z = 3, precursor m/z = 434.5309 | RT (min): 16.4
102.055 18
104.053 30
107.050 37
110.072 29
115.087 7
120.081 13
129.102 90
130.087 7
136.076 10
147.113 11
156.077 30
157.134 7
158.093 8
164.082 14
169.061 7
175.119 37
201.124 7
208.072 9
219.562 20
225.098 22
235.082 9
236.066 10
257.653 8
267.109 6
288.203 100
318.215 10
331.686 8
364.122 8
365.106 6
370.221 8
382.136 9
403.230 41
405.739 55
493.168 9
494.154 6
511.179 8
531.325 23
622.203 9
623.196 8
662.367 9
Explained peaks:
175.119 y1 +R
288.203 y2 +L
403.230 y3 +D
531.325 y4 +K
662.367 y5 +M
331.686 y5++
382.136 b3 +N(+0.98)HE
511.179 b4 +E
158.093 y1-NH3
257.653 y4-NH3++
235.082 b2-H2O
236.066 b2-NH3
364.122 b3-H2O
365.106 b3-NH3
493.168 b4-H2O
494.154 b4-NH3
623.196 b5-NH3
225.098 a2
267.109 internal HE
102.055 E immonium
104.053 M immonium
110.072 H immonium
Top candidate: N(+0.98)HEEEMKDLR, probability 98%
Mods: deamidation on N1; Molecular formula: C52H84N16O21S; Precursor mass error: -0.7 ppm; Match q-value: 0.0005; Protein match: Keratin, type I cytoskeletal 10 (KRT10, P13645); Location: 286-295; Neutral mass: 1300.571 Da; Residues whose order the peaks leave open: N1-E3

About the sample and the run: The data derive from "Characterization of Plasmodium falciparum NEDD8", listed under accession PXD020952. Biological source: Plasmodium falciparum D10. The study characterises the NEDD8 homolog of the malaria parasite Plasmodium falciparum and asks which parasite proteins it is conjugated to. Parasites expressing HA-tagged PfNEDD8 and wild type parasites were lysed and immunoprecipitated with anti-HA antibodies, and the eluates were analysed by LC-MS/MS, with the wild type immunoprecipitate serving as the non-specific control. Experimental condition: strain: D10; material: asexual erythrocytic stage parasites (saponin-isolated); treatment: anti-HA immunoprecipitation; medium: RPMI1640-albumax in human erythrocytes; time: asynchronous culture; extract: anti-HA immunoprecipitate, in-gel trypsin digest. The protein sample was treated with trypsin for digestion. Acquired on Q Exactive HF with HCD.